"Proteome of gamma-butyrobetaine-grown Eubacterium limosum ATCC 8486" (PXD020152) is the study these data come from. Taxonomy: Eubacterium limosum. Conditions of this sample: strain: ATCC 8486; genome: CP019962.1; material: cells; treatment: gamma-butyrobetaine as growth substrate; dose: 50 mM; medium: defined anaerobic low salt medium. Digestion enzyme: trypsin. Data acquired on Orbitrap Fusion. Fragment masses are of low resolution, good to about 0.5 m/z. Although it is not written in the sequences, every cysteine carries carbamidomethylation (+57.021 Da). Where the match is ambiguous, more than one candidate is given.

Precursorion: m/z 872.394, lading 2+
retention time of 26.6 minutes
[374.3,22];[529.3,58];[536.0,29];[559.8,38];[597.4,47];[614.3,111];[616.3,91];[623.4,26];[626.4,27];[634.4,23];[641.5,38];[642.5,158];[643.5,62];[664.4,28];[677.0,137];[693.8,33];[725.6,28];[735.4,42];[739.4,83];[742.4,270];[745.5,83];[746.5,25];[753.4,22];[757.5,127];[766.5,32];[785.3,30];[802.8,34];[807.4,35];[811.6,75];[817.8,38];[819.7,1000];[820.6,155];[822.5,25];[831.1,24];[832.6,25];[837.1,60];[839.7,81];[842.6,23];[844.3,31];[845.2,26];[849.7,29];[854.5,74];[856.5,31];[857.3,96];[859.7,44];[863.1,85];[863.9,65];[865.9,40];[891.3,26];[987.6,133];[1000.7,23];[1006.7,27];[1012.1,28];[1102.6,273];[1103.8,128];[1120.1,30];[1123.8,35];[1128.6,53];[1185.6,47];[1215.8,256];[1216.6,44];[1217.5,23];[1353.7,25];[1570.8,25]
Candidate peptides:
  MEMHIDIEEGNAAGAR (confidence 99%)
Modifications: none
Formula: C70H114N22O26S2
Monoisotopic mass: 1742.7716 Da
Bonds covered: 7 of 15
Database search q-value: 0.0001
Neutral mass: 1742.773 Da
Order not shown by the fragments: M1-E2, M3-H4, I7-E8, N11-R16
Labelled peaks:
616.3: y7
745.5: y8
987.6: y10
1102.6: y11
1215.8: y12
742.4: y14 2+
529.3: b4
642.5: b5
757.5: b6
1128.6: b9
1185.6: b10
856.5: y9-H2O
739.4: b6-H2O
1353.7: b12-NH3
614.3: a5
842.6: a7
677.0: y13 2+ or b12-H2O 2+
643.5: b5 13C
746.5: y8 13C
1216.6: y12 13C